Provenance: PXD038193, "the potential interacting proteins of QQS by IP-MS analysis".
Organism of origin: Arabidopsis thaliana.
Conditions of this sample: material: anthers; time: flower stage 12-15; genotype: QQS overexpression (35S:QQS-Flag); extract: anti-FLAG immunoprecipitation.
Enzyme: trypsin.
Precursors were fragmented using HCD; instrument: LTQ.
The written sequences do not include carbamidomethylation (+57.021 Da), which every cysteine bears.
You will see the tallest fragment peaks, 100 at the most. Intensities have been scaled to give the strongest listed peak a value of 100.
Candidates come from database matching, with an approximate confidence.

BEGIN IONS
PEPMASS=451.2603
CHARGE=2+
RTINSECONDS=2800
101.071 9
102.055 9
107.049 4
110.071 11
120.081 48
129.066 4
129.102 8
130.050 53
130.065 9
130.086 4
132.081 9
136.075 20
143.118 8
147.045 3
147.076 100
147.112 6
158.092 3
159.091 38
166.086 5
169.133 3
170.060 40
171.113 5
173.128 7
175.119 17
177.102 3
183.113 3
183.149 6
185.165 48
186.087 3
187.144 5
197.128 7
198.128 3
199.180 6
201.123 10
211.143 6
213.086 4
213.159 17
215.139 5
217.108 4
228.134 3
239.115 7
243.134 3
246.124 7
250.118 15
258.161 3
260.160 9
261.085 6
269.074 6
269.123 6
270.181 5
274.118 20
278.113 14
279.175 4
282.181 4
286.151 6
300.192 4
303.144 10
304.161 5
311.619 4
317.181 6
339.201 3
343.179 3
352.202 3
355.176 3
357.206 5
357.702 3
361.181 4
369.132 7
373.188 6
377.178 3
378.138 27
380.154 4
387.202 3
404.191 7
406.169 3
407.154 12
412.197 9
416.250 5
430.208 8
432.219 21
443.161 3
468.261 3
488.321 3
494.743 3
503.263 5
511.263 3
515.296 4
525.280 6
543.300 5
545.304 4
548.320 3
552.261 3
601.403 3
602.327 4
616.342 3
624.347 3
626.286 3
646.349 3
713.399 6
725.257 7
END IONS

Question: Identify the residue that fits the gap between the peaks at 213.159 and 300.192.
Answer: Gap of 87.033 observed, consistent with residue mass 87.032 for serine (S).

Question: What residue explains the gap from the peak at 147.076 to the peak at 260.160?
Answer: It works out to 113.084, which fits leucine or isoleucine (L/I) (residue mass 113.084).

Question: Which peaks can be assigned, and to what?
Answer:
ion	m/z
y1	147.08
y2	260.16
y3	317.18
y4	416.25
y5	602.33
b2	213.16
b3	300.19
y1-H2O	129.07
y1-NH3	130.05
y2-NH3	243.13
b3-H2O	282.18
b4-H2O	468.26
b6-H2O	624.35
a2	185.17
internal VGL	270.18
internal WVG	343.18
internal SWV-H2O	355.18
internal SWV	373.19
internal ISW	387.20
internal SWVG	430.21
immonium Q	101.07
immonium W	159.09

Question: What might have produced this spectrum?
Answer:
#1 VISWVGLQ [secure]

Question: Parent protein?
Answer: Protein QUA-QUINE STARCH (QQS, Q3E7K4), residues 48 to 55 (other genes whose proteins hold it: 3).

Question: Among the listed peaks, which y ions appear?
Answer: y1, y2, y3, y4 and y5.

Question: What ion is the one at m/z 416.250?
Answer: The signal at m/z 416.250 is annotated y4: the last 4 residues (VGLQ), charge 1+.

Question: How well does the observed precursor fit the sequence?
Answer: The theoretical m/z is 451.2607, which gives an error of -0.9 ppm.